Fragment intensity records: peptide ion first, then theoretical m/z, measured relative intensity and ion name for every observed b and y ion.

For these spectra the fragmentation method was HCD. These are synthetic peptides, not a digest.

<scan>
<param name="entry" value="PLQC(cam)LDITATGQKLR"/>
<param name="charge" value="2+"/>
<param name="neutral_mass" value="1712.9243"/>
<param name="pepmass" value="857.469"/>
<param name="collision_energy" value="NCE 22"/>
<msms>
<peak mz="175.119" intensity="0.17" annotation="y1+"/>
<peak mz="211.144" intensity="0.08" annotation="b2+"/>
<peak mz="288.203" intensity="0.12" annotation="y2+"/>
<peak mz="339.203" intensity="0.38" annotation="b3+"/>
<peak mz="416.298" intensity="0.06" annotation="y3+"/>
<peak mz="499.233" intensity="0.20" annotation="b4+"/>
<peak mz="601.378" intensity="0.19" annotation="y5+"/>
<peak mz="612.317" intensity="0.23" annotation="b5+"/>
<peak mz="688.372" intensity="0.09" annotation="y12++"/>
<peak mz="702.426" intensity="0.22" annotation="y6+"/>
<peak mz="727.344" intensity="0.51" annotation="b6+"/>
<peak mz="752.401" intensity="1.00" annotation="y13++"/>
<peak mz="773.463" intensity="0.33" annotation="y7+"/>
<peak mz="808.943" intensity="0.18" annotation="y14++"/>
<peak mz="840.428" intensity="0.54" annotation="b7+"/>
<peak mz="874.510" intensity="0.64" annotation="y8+"/>
<peak mz="941.476" intensity="0.17" annotation="b8+"/>
<peak mz="987.595" intensity="0.45" annotation="y9+"/>
<peak mz="1102.621" intensity="0.50" annotation="y10+"/>
<peak mz="1215.706" intensity="0.17" annotation="y11+"/>
<peak mz="1375.736" intensity="0.28" annotation="y12+"/>
<peak mz="1426.736" intensity="0.06" annotation="b13+"/>
<peak mz="1503.795" intensity="0.06" annotation="y13+"/>
<peak mz="1539.820" intensity="0.10" annotation="b14+"/>
</msms>
</scan>

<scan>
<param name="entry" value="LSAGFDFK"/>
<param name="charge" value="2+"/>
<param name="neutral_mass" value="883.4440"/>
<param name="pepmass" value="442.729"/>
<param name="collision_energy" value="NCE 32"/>
<msms>
<peak mz="147.113" intensity="0.18" annotation="y1+"/>
<peak mz="201.123" intensity="0.31" annotation="b2+"/>
<peak mz="272.160" intensity="0.01" annotation="b3+"/>
<peak mz="278.642" intensity="0.01" annotation="y4++"/>
<peak mz="294.181" intensity="1.00" annotation="y2+"/>
<peak mz="307.153" intensity="0.01" annotation="y5++"/>
<peak mz="329.182" intensity="0.01" annotation="b4+"/>
<peak mz="342.671" intensity="0.01" annotation="y6++"/>
<peak mz="386.187" intensity="0.01" annotation="y7++"/>
<peak mz="409.208" intensity="0.27" annotation="y3+"/>
<peak mz="476.250" intensity="0.01" annotation="b5+"/>
<peak mz="556.277" intensity="0.09" annotation="y4+"/>
<peak mz="591.277" intensity="0.01" annotation="b6+"/>
<peak mz="613.298" intensity="0.35" annotation="y5+"/>
<peak mz="684.335" intensity="0.52" annotation="y6+"/>
<peak mz="738.346" intensity="0.01" annotation="b7+"/>
<peak mz="771.367" intensity="0.70" annotation="y7+"/>
</msms>
</scan>

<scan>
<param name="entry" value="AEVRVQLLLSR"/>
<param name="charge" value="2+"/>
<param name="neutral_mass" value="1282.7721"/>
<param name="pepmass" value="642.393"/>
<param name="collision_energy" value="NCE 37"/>
<msms>
<peak mz="175.119" intensity="0.29" annotation="y1+"/>
<peak mz="201.087" intensity="0.21" annotation="b2+"/>
<peak mz="262.151" intensity="0.07" annotation="y2+"/>
<peak mz="300.155" intensity="0.03" annotation="b3+"/>
<peak mz="342.195" intensity="0.04" annotation="b6++"/>
<peak mz="375.235" intensity="0.06" annotation="y3+"/>
<peak mz="398.737" intensity="0.03" annotation="b7++"/>
<peak mz="455.279" intensity="0.02" annotation="b8++"/>
<peak mz="456.257" intensity="0.07" annotation="b4+"/>
<peak mz="488.319" intensity="0.08" annotation="y4+"/>
<peak mz="492.819" intensity="0.03" annotation="y8++"/>
<peak mz="542.353" intensity="1.00" annotation="y9++"/>
<peak mz="555.325" intensity="0.02" annotation="b5+"/>
<peak mz="601.403" intensity="0.11" annotation="y5+"/>
<peak mz="606.875" intensity="0.01" annotation="y10++"/>
<peak mz="683.383" intensity="0.10" annotation="b6+"/>
<peak mz="729.462" intensity="0.20" annotation="y6+"/>
<peak mz="796.468" intensity="0.18" annotation="b7+"/>
<peak mz="828.530" intensity="0.26" annotation="y7+"/>
<peak mz="909.552" intensity="0.19" annotation="b8+"/>
<peak mz="1022.636" intensity="0.07" annotation="b9+"/>
<peak mz="1109.668" intensity="0.04" annotation="b10+"/>
</msms>
</scan>

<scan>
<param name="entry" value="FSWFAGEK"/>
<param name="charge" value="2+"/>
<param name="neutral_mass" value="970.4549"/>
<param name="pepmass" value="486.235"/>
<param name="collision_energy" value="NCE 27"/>
<msms>
<peak mz="147.113" intensity="0.05" annotation="y1+"/>
<peak mz="235.108" intensity="0.33" annotation="b2+"/>
<peak mz="276.155" intensity="0.02" annotation="y2+"/>
<peak mz="333.177" intensity="0.14" annotation="y3+"/>
<peak mz="369.184" intensity="0.09" annotation="y6++"/>
<peak mz="404.214" intensity="0.29" annotation="y4+"/>
<peak mz="412.701" intensity="0.02" annotation="y7++"/>
<peak mz="421.187" intensity="0.05" annotation="b3+"/>
<peak mz="551.282" intensity="0.52" annotation="y5+"/>
<peak mz="568.255" intensity="0.01" annotation="b4+"/>
<peak mz="696.314" intensity="0.01" annotation="b6+"/>
<peak mz="737.362" intensity="1.00" annotation="y6+"/>
<peak mz="824.394" intensity="0.74" annotation="y7+"/>
</msms>
</scan>

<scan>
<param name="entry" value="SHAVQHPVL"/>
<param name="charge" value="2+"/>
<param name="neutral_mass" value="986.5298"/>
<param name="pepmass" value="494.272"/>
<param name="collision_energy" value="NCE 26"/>
<msms>
<peak mz="132.102" intensity="0.01" annotation="y1+"/>
<peak mz="225.098" intensity="1.00" annotation="b2+"/>
<peak mz="231.170" intensity="0.06" annotation="y2+"/>
<peak mz="296.135" intensity="0.31" annotation="b3+"/>
<peak mz="328.223" intensity="0.63" annotation="y3+"/>
<peak mz="330.664" intensity="0.23" annotation="b6++"/>
<peak mz="379.191" intensity="0.19" annotation="b7++"/>
<peak mz="395.204" intensity="0.14" annotation="b4+"/>
<peak mz="428.725" intensity="0.95" annotation="b8++"/>
<peak mz="450.756" intensity="0.23" annotation="y8++"/>
<peak mz="465.282" intensity="0.11" annotation="y4+"/>
<peak mz="523.262" intensity="0.19" annotation="b5+"/>
<peak mz="593.341" intensity="0.08" annotation="y5+"/>
<peak mz="660.321" intensity="0.75" annotation="b6+"/>
<peak mz="692.409" intensity="0.21" annotation="y6+"/>
<peak mz="763.446" intensity="0.93" annotation="y7+"/>
</msms>
</scan>

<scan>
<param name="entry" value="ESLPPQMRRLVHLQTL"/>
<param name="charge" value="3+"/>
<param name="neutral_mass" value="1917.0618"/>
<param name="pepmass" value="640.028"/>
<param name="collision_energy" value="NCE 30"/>
<msms>
<peak mz="132.102" intensity="0.14" annotation="y1+"/>
<peak mz="217.082" intensity="0.16" annotation="b2+"/>
<peak mz="233.150" intensity="0.26" annotation="y2+"/>
<peak mz="611.351" intensity="0.02" annotation="y5+"/>
<peak mz="722.896" intensity="0.19" annotation="b12++"/>
<peak mz="746.432" intensity="0.18" annotation="y12++"/>
<peak mz="779.438" intensity="0.21" annotation="b13++"/>
<peak mz="794.959" intensity="1.00" annotation="y13++"/>
<peak mz="843.467" intensity="0.24" annotation="b14++"/>
<peak mz="851.501" intensity="0.15" annotation="y14++"/>
<peak mz="893.991" intensity="0.04" annotation="b15++"/>
<peak mz="895.017" intensity="0.12" annotation="y15++"/>
</msms>
</scan>

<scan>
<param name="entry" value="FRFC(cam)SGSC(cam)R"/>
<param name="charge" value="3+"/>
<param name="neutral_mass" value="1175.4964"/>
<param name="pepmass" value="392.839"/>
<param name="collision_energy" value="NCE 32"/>
<msms>
<peak mz="168.078" intensity="0.01" annotation="y2++"/>
<peak mz="175.119" intensity="1.00" annotation="y1+"/>
<peak mz="211.594" intensity="0.04" annotation="y3++"/>
<peak mz="240.105" intensity="0.02" annotation="y4++"/>
<peak mz="304.177" intensity="0.36" annotation="b2+"/>
<peak mz="335.150" intensity="0.22" annotation="y2+"/>
<peak mz="422.182" intensity="0.32" annotation="y3+"/>
<peak mz="479.203" intensity="0.45" annotation="y4+"/>
<peak mz="515.221" intensity="0.09" annotation="y8++"/>
<peak mz="566.235" intensity="0.34" annotation="y5+"/>
<peak mz="611.276" intensity="0.07" annotation="b4+"/>
<peak mz="698.308" intensity="0.02" annotation="b5+"/>
<peak mz="726.266" intensity="0.03" annotation="y6+"/>
</msms>
</scan>

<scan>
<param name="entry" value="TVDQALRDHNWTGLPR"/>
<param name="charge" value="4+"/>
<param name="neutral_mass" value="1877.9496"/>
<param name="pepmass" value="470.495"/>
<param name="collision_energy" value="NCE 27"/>
<msms>
<peak mz="175.119" intensity="0.05" annotation="y1+"/>
<peak mz="201.123" intensity="0.16" annotation="b2+"/>
<peak mz="272.166" intensity="0.05" annotation="y5++"/>
<peak mz="272.172" intensity="0.05" annotation="y2+"/>
<peak mz="316.150" intensity="0.01" annotation="b3+"/>
<peak mz="442.277" intensity="0.18" annotation="y4+"/>
<peak mz="518.762" intensity="0.02" annotation="b9++"/>
<peak mz="521.943" intensity="0.10" annotation="y13+++"/>
<peak mz="543.325" intensity="0.30" annotation="y5+"/>
<peak mz="560.285" intensity="1.00" annotation="y14+++"/>
<peak mz="575.784" intensity="0.06" annotation="b10++"/>
<peak mz="593.308" intensity="0.22" annotation="y15+++"/>
<peak mz="626.321" intensity="0.02" annotation="y10++"/>
<peak mz="682.863" intensity="0.03" annotation="y11++"/>
<peak mz="718.381" intensity="0.12" annotation="y12++"/>
<peak mz="729.404" intensity="0.08" annotation="y6+"/>
<peak mz="782.411" intensity="0.05" annotation="y13++"/>
<peak mz="839.924" intensity="0.03" annotation="y14++"/>
<peak mz="843.447" intensity="0.03" annotation="y7+"/>
</msms>
</scan>

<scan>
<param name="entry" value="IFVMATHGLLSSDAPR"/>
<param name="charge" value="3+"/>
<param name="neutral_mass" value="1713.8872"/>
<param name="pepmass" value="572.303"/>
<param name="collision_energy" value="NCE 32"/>
<msms>
<peak mz="175.119" intensity="0.10" annotation="y1+"/>
<peak mz="261.160" intensity="0.67" annotation="b2+"/>
<peak mz="272.172" intensity="0.08" annotation="y2+"/>
<peak mz="316.654" intensity="0.01" annotation="y6++"/>
<peak mz="343.209" intensity="0.45" annotation="y3+"/>
<peak mz="360.228" intensity="0.07" annotation="b3+"/>
<peak mz="458.236" intensity="0.10" annotation="y4+"/>
<peak mz="526.778" intensity="0.50" annotation="y10++"/>
<peak mz="545.268" intensity="0.14" annotation="y5+"/>
<peak mz="577.302" intensity="0.22" annotation="y11++"/>
<peak mz="612.820" intensity="0.26" annotation="y12++"/>
<peak mz="632.300" intensity="0.41" annotation="y6+"/>
<peak mz="678.340" intensity="0.56" annotation="y13++"/>
<peak mz="727.875" intensity="1.00" annotation="y14++"/>
<peak mz="745.384" intensity="0.29" annotation="y7+"/>
<peak mz="800.412" intensity="0.02" annotation="b7+"/>
<peak mz="801.409" intensity="0.45" annotation="y15++"/>
<peak mz="857.434" intensity="0.05" annotation="b8+"/>
<peak mz="858.468" intensity="0.13" annotation="y8+"/>
<peak mz="915.489" intensity="0.59" annotation="y9+"/>
<peak mz="970.518" intensity="0.07" annotation="b9+"/>
<peak mz="1052.548" intensity="0.19" annotation="y10+"/>
<peak mz="1153.596" intensity="0.08" annotation="y11+"/>
<peak mz="1224.633" intensity="0.07" annotation="y12+"/>
<peak mz="1355.674" intensity="0.02" annotation="y13+"/>
</msms>
</scan>

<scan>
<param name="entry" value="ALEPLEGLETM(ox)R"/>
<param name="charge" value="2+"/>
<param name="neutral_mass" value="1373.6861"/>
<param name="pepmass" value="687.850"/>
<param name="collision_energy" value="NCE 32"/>
<msms>
<peak mz="175.119" intensity="0.11" annotation="y1+"/>
<peak mz="185.128" intensity="0.70" annotation="b2+"/>
<peak mz="314.171" intensity="0.12" annotation="b3+"/>
<peak mz="411.224" intensity="0.06" annotation="b4+"/>
<peak mz="423.202" intensity="0.16" annotation="y3+"/>
<peak mz="482.742" intensity="0.02" annotation="y8++"/>
<peak mz="524.308" intensity="0.02" annotation="b5+"/>
<peak mz="531.268" intensity="1.00" annotation="y9++"/>
<peak mz="552.245" intensity="0.26" annotation="y4+"/>
<peak mz="595.790" intensity="0.02" annotation="y10++"/>
<peak mz="665.329" intensity="0.10" annotation="y5+"/>
<peak mz="722.350" intensity="0.67" annotation="y6+"/>
<peak mz="851.393" intensity="0.68" annotation="y7+"/>
<peak mz="964.477" intensity="0.22" annotation="y8+"/>
<peak mz="1061.530" intensity="0.82" annotation="y9+"/>
<peak mz="1190.572" intensity="0.10" annotation="y10+"/>
</msms>
</scan>

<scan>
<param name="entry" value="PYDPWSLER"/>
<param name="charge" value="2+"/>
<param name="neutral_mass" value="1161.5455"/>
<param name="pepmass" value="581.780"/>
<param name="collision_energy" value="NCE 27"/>
<msms>
<peak mz="175.119" intensity="0.08" annotation="y1+"/>
<peak mz="261.123" intensity="0.34" annotation="b2+"/>
<peak mz="304.162" intensity="0.06" annotation="y2+"/>
<peak mz="376.150" intensity="0.86" annotation="b3+"/>
<peak mz="394.208" intensity="0.10" annotation="y6++"/>
<peak mz="417.246" intensity="0.03" annotation="y3+"/>
<peak mz="451.722" intensity="0.09" annotation="y7++"/>
<peak mz="473.203" intensity="0.02" annotation="b4+"/>
<peak mz="504.278" intensity="0.09" annotation="y4+"/>
<peak mz="690.357" intensity="0.07" annotation="y5+"/>
<peak mz="787.410" intensity="1.00" annotation="y6+"/>
<peak mz="902.437" intensity="0.55" annotation="y7+"/>
<peak mz="1065.500" intensity="0.20" annotation="y8+"/>
</msms>
</scan>

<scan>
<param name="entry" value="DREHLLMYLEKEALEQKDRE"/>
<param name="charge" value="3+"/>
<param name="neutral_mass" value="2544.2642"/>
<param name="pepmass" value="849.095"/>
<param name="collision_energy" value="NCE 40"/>
<msms>
<peak mz="148.060" intensity="0.04" annotation="y1+"/>
<peak mz="269.622" intensity="0.19" annotation="b4++"/>
<peak mz="272.135" intensity="0.11" annotation="b2+"/>
<peak mz="304.162" intensity="0.61" annotation="y2+"/>
<peak mz="326.164" intensity="0.64" annotation="b5++"/>
<peak mz="382.706" intensity="1.00" annotation="b6++"/>
<peak mz="401.178" intensity="0.08" annotation="b3+"/>
<peak mz="419.188" intensity="0.12" annotation="y3+"/>
<peak mz="448.226" intensity="0.39" annotation="b7++"/>
<peak mz="529.758" intensity="0.13" annotation="b8++"/>
<peak mz="538.237" intensity="0.70" annotation="b4+"/>
<peak mz="547.283" intensity="0.15" annotation="y4+"/>
<peak mz="623.325" intensity="0.20" annotation="y10++"/>
<peak mz="650.821" intensity="0.02" annotation="b10++"/>
<peak mz="651.321" intensity="0.52" annotation="b5+"/>
<peak mz="675.342" intensity="0.39" annotation="y5+"/>
<peak mz="764.405" intensity="0.41" annotation="b6+"/>
<peak mz="779.390" intensity="0.05" annotation="b12++"/>
<peak mz="804.385" intensity="0.28" annotation="y6+"/>
<peak mz="814.909" intensity="0.02" annotation="b13++"/>
<peak mz="895.445" intensity="0.40" annotation="b7+"/>
<peak mz="917.469" intensity="0.26" annotation="y7+"/>
<peak mz="988.506" intensity="0.45" annotation="y8+"/>
<peak mz="1058.509" intensity="0.18" annotation="b8+"/>
<peak mz="1117.548" intensity="0.32" annotation="y9+"/>
<peak mz="1171.593" intensity="0.07" annotation="b9+"/>
<peak mz="1245.643" intensity="0.12" annotation="y10+"/>
<peak mz="1300.635" intensity="0.10" annotation="b10+"/>
<peak mz="1374.686" intensity="0.05" annotation="y11+"/>
</msms>
</scan>

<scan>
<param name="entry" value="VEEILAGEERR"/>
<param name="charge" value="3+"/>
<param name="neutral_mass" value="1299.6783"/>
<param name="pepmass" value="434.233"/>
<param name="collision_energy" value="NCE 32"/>
<msms>
<peak mz="166.114" intensity="0.02" annotation="y2++"/>
<peak mz="175.119" intensity="0.24" annotation="y1+"/>
<peak mz="229.118" intensity="0.24" annotation="b2+"/>
<peak mz="230.635" intensity="0.03" annotation="y3++"/>
<peak mz="323.667" intensity="0.05" annotation="y5++"/>
<peak mz="331.220" intensity="0.08" annotation="y2+"/>
<peak mz="358.161" intensity="0.05" annotation="b3+"/>
<peak mz="359.186" intensity="0.18" annotation="y6++"/>
<peak mz="415.728" intensity="0.36" annotation="y7++"/>
<peak mz="460.263" intensity="0.05" annotation="y3+"/>
<peak mz="472.270" intensity="0.42" annotation="y8++"/>
<peak mz="536.791" intensity="1.00" annotation="y9++"/>
<peak mz="601.312" intensity="0.87" annotation="y10++"/>
<peak mz="646.327" intensity="0.06" annotation="y5+"/>
<peak mz="717.364" intensity="0.11" annotation="y6+"/>
<peak mz="830.448" intensity="0.05" annotation="y7+"/>
</msms>
</scan>

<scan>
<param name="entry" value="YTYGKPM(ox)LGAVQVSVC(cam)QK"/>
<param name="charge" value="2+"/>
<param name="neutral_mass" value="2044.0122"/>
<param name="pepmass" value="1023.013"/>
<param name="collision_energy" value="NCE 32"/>
<msms>
<peak mz="265.118" intensity="0.60" annotation="b2+"/>
<peak mz="275.171" intensity="0.11" annotation="y2+"/>
<peak mz="435.202" intensity="1.00" annotation="y3+"/>
<peak mz="485.203" intensity="0.30" annotation="b4+"/>
<peak mz="534.270" intensity="0.25" annotation="y4+"/>
<peak mz="613.298" intensity="0.36" annotation="b5+"/>
<peak mz="621.302" intensity="0.70" annotation="y5+"/>
<peak mz="716.868" intensity="0.08" annotation="y13++"/>
<peak mz="720.371" intensity="0.29" annotation="y6+"/>
<peak mz="780.915" intensity="0.24" annotation="y14++"/>
<peak mz="848.429" intensity="0.39" annotation="y7+"/>
<peak mz="890.958" intensity="0.13" annotation="y16++"/>
<peak mz="947.498" intensity="0.24" annotation="y8+"/>
<peak mz="1075.556" intensity="0.32" annotation="y10+"/>
<peak mz="1197.597" intensity="0.09" annotation="b11+"/>
<peak mz="1432.729" intensity="0.61" annotation="y13+"/>
</msms>
</scan>